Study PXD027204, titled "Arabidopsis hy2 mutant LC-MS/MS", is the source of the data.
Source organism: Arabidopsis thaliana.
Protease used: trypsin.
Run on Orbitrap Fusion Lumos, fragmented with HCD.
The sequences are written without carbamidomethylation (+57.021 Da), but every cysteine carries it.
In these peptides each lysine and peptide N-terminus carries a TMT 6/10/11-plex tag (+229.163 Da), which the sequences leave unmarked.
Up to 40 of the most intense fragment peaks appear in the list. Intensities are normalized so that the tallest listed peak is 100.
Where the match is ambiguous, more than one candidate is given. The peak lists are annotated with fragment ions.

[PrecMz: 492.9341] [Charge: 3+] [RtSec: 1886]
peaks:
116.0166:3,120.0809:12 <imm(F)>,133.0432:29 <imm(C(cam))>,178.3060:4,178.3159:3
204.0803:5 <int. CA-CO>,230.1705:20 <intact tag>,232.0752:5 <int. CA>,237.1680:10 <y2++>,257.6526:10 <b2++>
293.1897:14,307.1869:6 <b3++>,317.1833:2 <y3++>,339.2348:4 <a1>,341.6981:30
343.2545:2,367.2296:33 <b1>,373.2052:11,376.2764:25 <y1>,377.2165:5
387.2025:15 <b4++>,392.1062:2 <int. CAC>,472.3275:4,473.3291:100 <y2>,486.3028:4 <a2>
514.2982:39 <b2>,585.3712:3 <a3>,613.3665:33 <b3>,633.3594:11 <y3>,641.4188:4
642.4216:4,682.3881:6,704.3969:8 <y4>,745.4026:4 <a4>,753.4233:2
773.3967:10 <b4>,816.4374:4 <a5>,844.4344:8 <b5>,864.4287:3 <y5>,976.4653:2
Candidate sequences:
- HFVCACPK	confident
PTMs: only the fixed ones
Elemental formula: C60[13C]8H107N15[15N]2O15S2
Calculated mass: 1475.7783 Da
Neutral mass: 1475.780 Da
Peptide ends: one end was not made by the enzyme
Order taken from the database: none